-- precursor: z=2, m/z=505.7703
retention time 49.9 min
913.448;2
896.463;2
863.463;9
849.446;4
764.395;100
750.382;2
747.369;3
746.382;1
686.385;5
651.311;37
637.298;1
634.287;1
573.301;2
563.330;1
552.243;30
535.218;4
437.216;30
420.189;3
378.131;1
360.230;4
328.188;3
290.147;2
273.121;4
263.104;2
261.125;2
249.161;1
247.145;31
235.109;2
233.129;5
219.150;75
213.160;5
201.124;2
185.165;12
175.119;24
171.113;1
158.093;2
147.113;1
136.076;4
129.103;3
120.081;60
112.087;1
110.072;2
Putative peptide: FVLVDFDR [99%]
Monoisotopic mass: 1009.5233 Da; Precursor error: +2.7 ppm; Matched intensity: 91%; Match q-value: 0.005
Fragment ions: 112.09 (immonium R-NH3); 120.08 (immonium F); 158.09 (y1-NH3); 175.12 (y1); 185.17 (int VL-CO); 213.16 (int VL); 219.15 (a2); 235.11 (int DF-CO); 247.15 (b2); 263.10 (int DF); 273.12 (y2-NH3); 290.15 (y2); 328.19 (int LVD); 360.23 (b3); 378.13 (int DFD); 420.19 (y3-NH3); 437.22 (y3); 535.22 (y4-NH3); 552.24 (y4); 634.29 (y5-NH3); 651.31 (y5); 746.38 (y6-H2O); 747.37 (y6-NH3); 764.40 (y6); 863.46 (y7)

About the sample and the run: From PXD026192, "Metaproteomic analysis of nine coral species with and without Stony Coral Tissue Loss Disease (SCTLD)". The sample: organism: Pseudodiploria strigosa; material: coral nubbin (tissue with skeleton). Protease: trypsin. MS/MS acquired on Orbitrap Fusion Lumos.